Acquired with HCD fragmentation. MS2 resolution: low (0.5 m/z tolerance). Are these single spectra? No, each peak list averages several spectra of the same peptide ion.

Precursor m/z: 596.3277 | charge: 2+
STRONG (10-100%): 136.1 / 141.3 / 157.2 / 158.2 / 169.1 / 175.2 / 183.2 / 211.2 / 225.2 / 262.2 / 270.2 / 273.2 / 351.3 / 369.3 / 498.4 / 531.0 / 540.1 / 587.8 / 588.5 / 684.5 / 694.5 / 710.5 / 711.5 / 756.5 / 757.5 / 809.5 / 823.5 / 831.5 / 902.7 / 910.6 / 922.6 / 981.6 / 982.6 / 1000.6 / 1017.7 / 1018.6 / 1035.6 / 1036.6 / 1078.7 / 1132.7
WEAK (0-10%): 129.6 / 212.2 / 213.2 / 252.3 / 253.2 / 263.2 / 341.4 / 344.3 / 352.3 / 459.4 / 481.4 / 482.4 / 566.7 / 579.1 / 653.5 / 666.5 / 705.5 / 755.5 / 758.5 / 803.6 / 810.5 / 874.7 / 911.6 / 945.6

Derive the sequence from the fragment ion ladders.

The precursor, m/z 596.3277 with charge state 2+, has neutral mass 1190.641 Da.

y ladder, starting at 19.018 for water plus a proton, read from the C-terminus:
y1 175.2: +156.2 = R
y 694.5: +519.3 = a gap of unknown composition
y 823.5: +129.0 = E
y 922.6: +99.1 = V
y 1035.6: +113.0 = L/I
What remains between the final y ion and the whole peptide (MH+)? 156.0 = R

We read the b series from the N-terminus, starting from a proton (1.007):
b2 270.2: +269.2 = a gap, perhaps L/I + R
b3 369.3: +99.1 = V
b4 498.4: +129.1 = E
b 684.5: +186.1 = a gap, perhaps W, or A + D, or E + G, or S + V
b 831.5: +147.0 = F
b 902.7: +71.2 = A
b 1017.7: +115.0 = D
From the last b ion up to MH+ less water: 155.9 = R

So far the sequence reads RLVE(186.1 Da)FADR, with masses in place of the unread parts. Read L as L or I.

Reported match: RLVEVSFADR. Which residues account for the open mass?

Gap 186.1 -> VS (186.100)
Peptide mass: 1190.641 Da (calculated).

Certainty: near certain, 99%
Annotated peaks:
175.2	y1
694.5	y6
823.5	y7
922.6	y8
1035.6	y9
270.2	b2
369.3	b3
498.4	b4
684.5	b6
831.5	b7
902.7	b8
1017.7	b9
157.2	y1-H2O
158.2	y1-NH3
273.2	y2-NH3
344.3	y3-NH3
252.3	b2-H2O
351.3	b3-H2O
481.4	b4-NH3
666.5	b6-H2O
1000.6	b9-NH3
341.4	a3
803.6	a7
874.7	a8
587.8	prec-H2O++
1036.6	y9 13C